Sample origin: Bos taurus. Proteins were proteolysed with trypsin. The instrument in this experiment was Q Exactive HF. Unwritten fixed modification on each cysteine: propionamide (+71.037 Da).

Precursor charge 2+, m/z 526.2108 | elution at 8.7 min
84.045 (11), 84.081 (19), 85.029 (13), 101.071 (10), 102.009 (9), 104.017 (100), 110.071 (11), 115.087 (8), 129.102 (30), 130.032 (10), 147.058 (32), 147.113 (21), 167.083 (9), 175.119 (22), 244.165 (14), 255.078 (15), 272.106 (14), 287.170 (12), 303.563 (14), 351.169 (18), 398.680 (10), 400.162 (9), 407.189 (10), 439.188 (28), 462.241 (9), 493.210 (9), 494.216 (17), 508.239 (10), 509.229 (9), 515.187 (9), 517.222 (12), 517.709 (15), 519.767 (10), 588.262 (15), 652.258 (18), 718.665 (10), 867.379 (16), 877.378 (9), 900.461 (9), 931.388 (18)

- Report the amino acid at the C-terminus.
  Lysine, K.

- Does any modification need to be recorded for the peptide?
  Yes. Present: oxidation on M8.

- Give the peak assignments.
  {"y1": 147.11, "y3": 351.17, "y6": 652.26, "y8": 877.38, "y8++": 439.19, "b2": 272.11, "b3": 400.16, "b4": 515.19, "y1-H2O": 129.10, "y3-CH4SO": 287.17, "y6-CH4SO": 588.26, "y8-CH4SO++": 407.19, "a1": 147.06, "Imm-Q-NH3": 84.05, "Imm-K-NH3": 84.08, "Imm-Q": 101.07}

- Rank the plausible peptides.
  CPQDADGM[Oxidation]K [confident]

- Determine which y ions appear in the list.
  y1, y3, y6 and y8.

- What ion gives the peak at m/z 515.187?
  You are looking at b4 at m/z 515.187, which corresponds to the first 4 residues (CPQD), charge 1+.

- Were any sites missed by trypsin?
  Count: 0.

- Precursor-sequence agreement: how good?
  Since the calculated m/z is 526.2128, the error works out to -3.8 ppm.